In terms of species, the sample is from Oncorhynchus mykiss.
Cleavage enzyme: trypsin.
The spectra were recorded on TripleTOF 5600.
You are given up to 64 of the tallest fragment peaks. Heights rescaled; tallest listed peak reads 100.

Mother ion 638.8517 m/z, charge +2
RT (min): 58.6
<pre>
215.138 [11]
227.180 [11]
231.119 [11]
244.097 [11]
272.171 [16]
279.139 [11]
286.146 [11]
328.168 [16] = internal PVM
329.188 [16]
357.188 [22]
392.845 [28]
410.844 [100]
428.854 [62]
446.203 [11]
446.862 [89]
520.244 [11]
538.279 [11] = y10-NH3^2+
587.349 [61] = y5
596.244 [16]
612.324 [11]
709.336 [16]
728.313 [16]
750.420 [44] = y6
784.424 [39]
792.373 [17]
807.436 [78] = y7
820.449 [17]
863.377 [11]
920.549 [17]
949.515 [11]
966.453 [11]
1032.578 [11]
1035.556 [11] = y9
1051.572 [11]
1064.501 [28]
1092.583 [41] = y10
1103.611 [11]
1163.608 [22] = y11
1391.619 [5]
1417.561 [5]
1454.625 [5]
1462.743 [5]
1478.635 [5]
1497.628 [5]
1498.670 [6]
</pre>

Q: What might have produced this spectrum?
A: IAGDIGYPVMIK, near certain

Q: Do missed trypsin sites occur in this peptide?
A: None were missed.

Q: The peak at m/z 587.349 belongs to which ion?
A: That peak, m/z 587.349, is y5: the last 5 residues (PVMIK), charge 1+.